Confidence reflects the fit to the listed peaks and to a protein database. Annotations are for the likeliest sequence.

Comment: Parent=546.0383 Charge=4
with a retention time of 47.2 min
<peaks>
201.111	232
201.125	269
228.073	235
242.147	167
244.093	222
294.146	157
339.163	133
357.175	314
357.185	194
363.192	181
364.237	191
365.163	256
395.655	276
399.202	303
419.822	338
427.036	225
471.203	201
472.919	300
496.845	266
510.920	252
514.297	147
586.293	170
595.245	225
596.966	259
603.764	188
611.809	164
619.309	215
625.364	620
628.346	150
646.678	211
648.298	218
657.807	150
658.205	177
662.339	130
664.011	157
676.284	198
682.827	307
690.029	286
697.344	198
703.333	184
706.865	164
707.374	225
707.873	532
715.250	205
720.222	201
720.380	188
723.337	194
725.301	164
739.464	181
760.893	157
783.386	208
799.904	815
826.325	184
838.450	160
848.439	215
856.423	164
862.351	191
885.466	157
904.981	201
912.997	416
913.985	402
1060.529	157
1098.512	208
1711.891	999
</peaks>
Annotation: y3 at 399.20 | y5 at 625.36 | y11++ at 706.87 | y13++ at 799.90 | y14 at 1711.89 | y15++ at 913.00 | y17+++ at 690.03 | b3 at 357.18 | b3-H2O at 339.16 | a2 at 201.13 | internal-ILH at 364.24
Candidates:
  IDQIIADC(+57.02)RDDKIILHDK | 0.90
PTMs: carbamidomethylation on C8
Theoretical neutral mass: 2180.1260 Da
Precursor error: -0.9 ppm
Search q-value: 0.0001
Taxon: Flavobacterium johnsoniae
Residues the ladder does not order: D2-Q3, A6-D7, C8-I13, H16-K18

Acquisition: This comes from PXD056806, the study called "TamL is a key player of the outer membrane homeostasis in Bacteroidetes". Sample origin: Flavobacterium johnsoniae. Sample details: medium: CYE medium. The peptides result from digestion with trypsin. The mass spectrometer used for acquisition was timsTOF Pro.